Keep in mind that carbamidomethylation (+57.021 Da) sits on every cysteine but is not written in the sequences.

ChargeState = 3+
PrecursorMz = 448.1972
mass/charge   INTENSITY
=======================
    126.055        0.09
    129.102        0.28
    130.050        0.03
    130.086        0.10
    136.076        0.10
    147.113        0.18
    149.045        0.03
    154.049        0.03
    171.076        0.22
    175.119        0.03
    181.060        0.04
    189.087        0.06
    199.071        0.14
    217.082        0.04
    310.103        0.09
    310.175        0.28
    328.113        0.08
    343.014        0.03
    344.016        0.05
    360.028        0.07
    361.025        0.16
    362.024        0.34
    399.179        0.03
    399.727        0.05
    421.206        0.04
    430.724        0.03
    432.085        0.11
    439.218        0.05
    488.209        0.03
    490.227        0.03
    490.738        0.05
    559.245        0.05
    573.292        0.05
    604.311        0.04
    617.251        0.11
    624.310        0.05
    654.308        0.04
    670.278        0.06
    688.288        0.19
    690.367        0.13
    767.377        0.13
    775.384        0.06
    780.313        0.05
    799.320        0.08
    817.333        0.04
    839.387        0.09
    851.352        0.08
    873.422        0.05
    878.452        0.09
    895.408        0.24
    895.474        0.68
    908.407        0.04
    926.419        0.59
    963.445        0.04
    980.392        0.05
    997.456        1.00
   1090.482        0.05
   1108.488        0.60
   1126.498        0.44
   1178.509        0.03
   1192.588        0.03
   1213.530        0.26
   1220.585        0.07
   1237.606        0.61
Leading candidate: ESEASREDEYK 99%
Mods: none | Precursor error: +1.0 ppm | Explained intensity: 49% | Cleavages seen: 8 of 10 | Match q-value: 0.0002 | From protein: Protein phosphatase 1 regulatory subunit 12A (Ppp1r12a, Q9DBR7) | Measured neutral mass: 1341.570 Da | Residues whose order the peaks leave open: R6-D8
Fragment ions: 147.113: y1; 310.175: y2; 439.218: y3; 839.387: y6; 926.419: y7; 997.456: y8; 1126.498: y9; 1213.530: y10; 217.082: b2; 129.102: y1-H2O; 130.086: y1-NH3; 421.206: y3-H2O; 908.407: y7-H2O; 490.227: y8-H2O(2+); 1108.488: y9-H2O; 199.071: b2-H2O; 328.113: b3-H2O; 189.087: a2; 488.209: int(SRED); 136.076: imm. Y

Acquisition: The analysed material came from Mus musculus. Conditions of this sample: material: CD4+ effector T cells; extract: Strep-Tactin affinity purification of PD-1 complexes. The protease here was trypsin. Analysis was carried out on Orbitrap Fusion Lumos. Fragment m/z values are singly charged equivalents where a charge could be assigned, and as recorded otherwise.